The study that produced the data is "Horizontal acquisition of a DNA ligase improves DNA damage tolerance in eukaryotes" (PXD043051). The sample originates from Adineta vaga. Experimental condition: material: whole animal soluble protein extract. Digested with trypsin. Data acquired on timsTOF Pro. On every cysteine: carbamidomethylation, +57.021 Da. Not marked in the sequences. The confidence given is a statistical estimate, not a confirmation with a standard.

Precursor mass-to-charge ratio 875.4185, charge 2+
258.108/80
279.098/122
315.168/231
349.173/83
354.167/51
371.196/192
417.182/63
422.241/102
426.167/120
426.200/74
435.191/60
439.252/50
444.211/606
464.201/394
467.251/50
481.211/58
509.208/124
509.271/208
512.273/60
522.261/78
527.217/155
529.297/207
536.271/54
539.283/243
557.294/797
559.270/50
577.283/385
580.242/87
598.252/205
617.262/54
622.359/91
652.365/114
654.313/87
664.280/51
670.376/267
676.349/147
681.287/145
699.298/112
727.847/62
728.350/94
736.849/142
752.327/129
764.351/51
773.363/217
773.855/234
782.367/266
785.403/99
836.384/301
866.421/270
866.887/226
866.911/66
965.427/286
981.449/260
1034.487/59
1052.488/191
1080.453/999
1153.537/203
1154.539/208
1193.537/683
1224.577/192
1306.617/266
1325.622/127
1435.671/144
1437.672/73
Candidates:
1. SVQELIDECVIDDSK - 99%
Modified residues: only the fixed ones
Elemental formula: C72H120N18O30S
Monoisotopic mass: 1748.8138 Da
Matched intensity: 65%
Cleavages seen: 11 of 14
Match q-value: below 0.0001
Neutral mass: 1748.822 Da
Order not fixed by the main ion series: S1-V2, D13-K15
Peak annotations:
258.108/80 <internal QE>
279.098/122 <?>
315.168/231 <b3>
349.173/83 <y3>
354.167/51 <?>
371.196/192 <internal QEL>
417.182/63 <?>
422.241/102 <?>
426.167/120 <?>
426.200/74 <b4-H2O>
435.191/60 <?>
439.252/50 <?>
444.211/606 <b4>
464.201/394 <y4>
467.251/50 <?>
481.211/58 <?>
509.208/124 <?>
509.271/208 <?>
512.273/60 <?>
522.261/78 <?>
527.217/155 <?>
529.297/207 <a5>
536.271/54 <?>
539.283/243 <b5-H2O>
557.294/797 <b5>
559.270/50 <y5-H2O>
577.283/385 <y5>
580.242/87 <?>
598.252/205 <?>
617.262/54 <?>
622.359/91 <?>
652.365/114 <b6-H2O>
654.313/87 <?>
664.280/51 <?>
670.376/267 <b6>
676.349/147 <y6>
681.287/145 <?>
699.298/112 <?>
727.847/62 <?>
728.350/94 <?>
736.849/142 <?>
752.327/129 <?>
764.351/51 <?>
773.363/217 <y13-H2O²⁺>
773.855/234 <y13-NH3²⁺>
782.367/266 <y13²⁺>
785.403/99 <b7>
836.384/301 <y7>
866.421/270 <parent-H2O²⁺>
866.887/226 <?>
866.911/66 <parent-NH3²⁺>
965.427/286 <y8>
981.449/260 <?>
1034.487/59 <?>
1052.488/191 <?>
1080.453/999 <y9>
1153.537/203 <?>
1154.539/208 <?>
1193.537/683 <y10>
1224.577/192 <?>
1306.617/266 <y11>
1325.622/127 <?>
1435.671/144 <y12>
1437.672/73 <?>
Another precursor seems to contribute: YDFTATADDELSFQK, 2+, precursor 875.90. Ions: b2 279.10, y3 422.24, b3 426.17, y4 509.27, b4 527.22, b5 598.25, y5 622.36, b6 699.30, y8 981.45, y9 1052.49, y10 1153.54, y11 1224.58, y12 1325.62